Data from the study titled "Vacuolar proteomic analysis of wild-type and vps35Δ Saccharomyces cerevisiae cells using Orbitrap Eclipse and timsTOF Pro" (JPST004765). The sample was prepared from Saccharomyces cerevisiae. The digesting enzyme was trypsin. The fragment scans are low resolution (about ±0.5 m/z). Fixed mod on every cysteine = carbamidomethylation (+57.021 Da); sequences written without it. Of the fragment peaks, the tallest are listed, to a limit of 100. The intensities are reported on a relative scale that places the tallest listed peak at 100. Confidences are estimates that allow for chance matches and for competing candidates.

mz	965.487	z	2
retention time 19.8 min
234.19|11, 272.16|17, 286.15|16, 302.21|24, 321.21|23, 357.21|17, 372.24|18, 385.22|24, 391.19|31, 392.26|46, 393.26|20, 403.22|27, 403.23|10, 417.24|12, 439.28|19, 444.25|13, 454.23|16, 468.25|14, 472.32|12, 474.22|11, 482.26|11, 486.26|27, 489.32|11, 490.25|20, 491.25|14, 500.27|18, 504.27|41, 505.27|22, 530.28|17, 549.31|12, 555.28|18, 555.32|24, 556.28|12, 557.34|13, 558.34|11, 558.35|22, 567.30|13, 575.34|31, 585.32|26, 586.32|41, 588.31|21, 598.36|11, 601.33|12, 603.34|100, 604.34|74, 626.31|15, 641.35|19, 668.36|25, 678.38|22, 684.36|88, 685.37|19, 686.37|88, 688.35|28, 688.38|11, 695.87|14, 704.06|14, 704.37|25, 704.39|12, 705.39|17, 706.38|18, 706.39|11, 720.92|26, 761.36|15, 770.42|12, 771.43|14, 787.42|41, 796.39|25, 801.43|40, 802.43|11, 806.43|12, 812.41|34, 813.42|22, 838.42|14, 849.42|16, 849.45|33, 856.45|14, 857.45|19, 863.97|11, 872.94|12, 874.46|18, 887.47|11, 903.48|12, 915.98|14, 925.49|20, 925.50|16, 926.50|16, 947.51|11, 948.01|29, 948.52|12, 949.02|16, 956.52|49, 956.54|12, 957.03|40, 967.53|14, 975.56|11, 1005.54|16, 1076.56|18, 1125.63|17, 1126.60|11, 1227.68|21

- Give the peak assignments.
  234.19 = y(2) | 321.21 = y(3) | 392.26 = y(4) | 555.32 = y(5) | 684.36 = y(6) | 812.41 = y(7) | 925.49 = y(8) | 1125.63 = y(10) | 720.92 = y(13)(2+) | 915.98 = y(17)(2+) | 403.22 = b(4) | 490.25 = b(5) | 603.34 = b(6) | 704.37 = b(7) | 1005.54 = b(10) | 385.22 = b(4)-18 | 472.32 = b(5)-18 | 585.32 = b(6)-18 | 686.37 = b(7)-18 | 787.42 = b(8)-18 | 874.46 = b(9)-18 | 575.34 = a(6) | 956.52 = parent-18(2+) | 556.28 = y(5)+i | 685.37 = y(6)+i | 813.42 = y(7)+i | 1126.60 = y(10)+i

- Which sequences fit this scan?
  VSSESLTTSLIQEYASSK
Probability correct: 0.99